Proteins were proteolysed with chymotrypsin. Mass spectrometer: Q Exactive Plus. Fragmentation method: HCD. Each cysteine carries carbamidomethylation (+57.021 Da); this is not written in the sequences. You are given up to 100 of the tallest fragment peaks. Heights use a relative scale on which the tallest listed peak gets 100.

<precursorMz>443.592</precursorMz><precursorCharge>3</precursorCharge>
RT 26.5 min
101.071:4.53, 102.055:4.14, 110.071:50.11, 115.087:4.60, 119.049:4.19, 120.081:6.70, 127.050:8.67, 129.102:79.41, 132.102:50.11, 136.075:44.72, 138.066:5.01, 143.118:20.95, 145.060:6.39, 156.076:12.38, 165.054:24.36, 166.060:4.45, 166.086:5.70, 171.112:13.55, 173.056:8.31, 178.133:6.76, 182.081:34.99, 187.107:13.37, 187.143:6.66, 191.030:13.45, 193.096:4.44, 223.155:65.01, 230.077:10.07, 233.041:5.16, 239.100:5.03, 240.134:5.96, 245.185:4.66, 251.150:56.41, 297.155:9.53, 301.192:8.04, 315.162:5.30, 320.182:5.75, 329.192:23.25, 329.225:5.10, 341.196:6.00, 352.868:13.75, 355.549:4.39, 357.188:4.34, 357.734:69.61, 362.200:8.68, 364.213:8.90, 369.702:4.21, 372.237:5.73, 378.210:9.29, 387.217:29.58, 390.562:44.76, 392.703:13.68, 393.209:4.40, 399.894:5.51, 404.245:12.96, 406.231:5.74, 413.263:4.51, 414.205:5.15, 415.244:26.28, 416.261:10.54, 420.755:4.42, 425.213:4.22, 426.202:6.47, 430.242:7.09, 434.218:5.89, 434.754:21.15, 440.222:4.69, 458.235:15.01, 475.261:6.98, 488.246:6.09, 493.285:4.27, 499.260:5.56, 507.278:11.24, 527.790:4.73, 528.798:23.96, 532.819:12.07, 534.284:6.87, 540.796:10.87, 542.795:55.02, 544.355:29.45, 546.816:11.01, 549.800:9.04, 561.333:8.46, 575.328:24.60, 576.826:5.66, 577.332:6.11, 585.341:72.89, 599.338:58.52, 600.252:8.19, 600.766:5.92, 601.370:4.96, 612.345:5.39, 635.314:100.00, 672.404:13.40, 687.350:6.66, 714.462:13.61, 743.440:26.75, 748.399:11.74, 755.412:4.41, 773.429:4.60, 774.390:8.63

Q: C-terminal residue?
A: Leucine or isoleucine, written L/I.

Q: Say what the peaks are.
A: y1 +L (132.102) | y2 +L (245.185) | y5 +REA (601.370) | y6 +A (672.404) | y7 +A (743.440) | b3 +REA (357.188) | b4 +T (458.235) | b9 2+ (507.278) | b10 2+ +A (542.795) | b11 2+ +L (599.338) | b4-H2O (440.222) | b6-H2O 2+ (320.182) | b10-NH3 2+ (534.284) | a4 (430.242) | immonium E (102.055)

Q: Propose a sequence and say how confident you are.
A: REATKAAREALL
Match probability: 99%
Competing matches: none

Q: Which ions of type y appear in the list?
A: y1, y2, y5, y6 and y7.

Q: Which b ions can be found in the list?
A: b3, b4, b9, b10 and b11.

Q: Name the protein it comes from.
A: T-complex protein 1 subunit beta (CCT2, P78371), residues 131 to 142.